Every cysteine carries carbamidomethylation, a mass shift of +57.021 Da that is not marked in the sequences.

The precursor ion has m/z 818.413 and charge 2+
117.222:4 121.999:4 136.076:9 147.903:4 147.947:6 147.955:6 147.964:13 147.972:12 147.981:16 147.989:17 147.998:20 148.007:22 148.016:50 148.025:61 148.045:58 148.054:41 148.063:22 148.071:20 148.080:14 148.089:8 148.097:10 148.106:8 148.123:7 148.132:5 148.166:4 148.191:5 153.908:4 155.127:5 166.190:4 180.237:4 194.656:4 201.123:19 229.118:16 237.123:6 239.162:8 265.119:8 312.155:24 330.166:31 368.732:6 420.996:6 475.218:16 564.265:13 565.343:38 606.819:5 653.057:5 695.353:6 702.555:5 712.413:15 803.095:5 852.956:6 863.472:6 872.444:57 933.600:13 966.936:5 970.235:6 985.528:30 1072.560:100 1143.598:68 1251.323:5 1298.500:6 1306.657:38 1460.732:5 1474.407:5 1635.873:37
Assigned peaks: 155.127 y1; 565.343 y5; 712.413 y6; 872.444 y7; 985.528 y8; 1072.560 y9; 1143.598 y10; 1306.657 y11; 229.118 b2; 330.166 b3; 564.265 b5; 695.353 y12-H2O++; 312.155 b3-H2O; 475.218 b4-H2O; 201.123 a2; 237.123 internal-TY-CO; 265.119 internal-TY; 136.076 imm Y
Ranked matches:
1) DLTYASLCFPEAIK[Label:13C(6)15N(2)] | confident, 99%
Modified residues: a heavy SILAC label on K14; Chemical formula: C68[13C]6H114N14[15N]2O23S; Calculated monoisotopic mass: 1634.8105 Da; Protein: Polyunsaturated fatty acid 5-lipoxygenase (ALOX5, P09917); Residues: 443-456; Residues whose order the peaks leave open: D1-L2, P10-I13

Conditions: Sample source (organism): Homo sapiens. Sample conditions: strain: Jurkat T cells with heavy-labelled Raji B cells; material: PD-1-OST affinity-purified complexes from cell lysate; extract: Strep-Tactin affinity purification. The protease here was trypsin. Run on Orbitrap Fusion Lumos. Multiply charged fragments may be listed at their singly charged m/z, since the data were charge-deconvoluted.